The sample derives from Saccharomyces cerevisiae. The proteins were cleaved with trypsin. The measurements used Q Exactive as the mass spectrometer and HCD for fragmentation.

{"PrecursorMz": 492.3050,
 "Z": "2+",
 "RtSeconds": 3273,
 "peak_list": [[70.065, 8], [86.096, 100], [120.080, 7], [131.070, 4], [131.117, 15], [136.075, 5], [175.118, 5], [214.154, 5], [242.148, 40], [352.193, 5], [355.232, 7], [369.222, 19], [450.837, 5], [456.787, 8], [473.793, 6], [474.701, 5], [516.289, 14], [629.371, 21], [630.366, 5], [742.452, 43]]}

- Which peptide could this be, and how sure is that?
  IQLIFPPR
Reliability: firm

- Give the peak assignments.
  175.118: y1 | 369.222: y3 | 516.289: y4 | 629.371: y5 | 742.452: y6 | 242.148: b2 | 355.232: b3 | 352.193: y3-NH3 | 214.154: a2 | 70.065: imm P | 86.096: imm L/I | 120.080: imm F

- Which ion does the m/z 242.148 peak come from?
  Ion: b2. m/z: 242.148. Corresponds to the first 2 residues (IQ), charge 1+.

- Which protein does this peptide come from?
  Deadenylation-dependent mRNA-decapping factor PAT1 (PAT1, P25644), residues 677 to 684.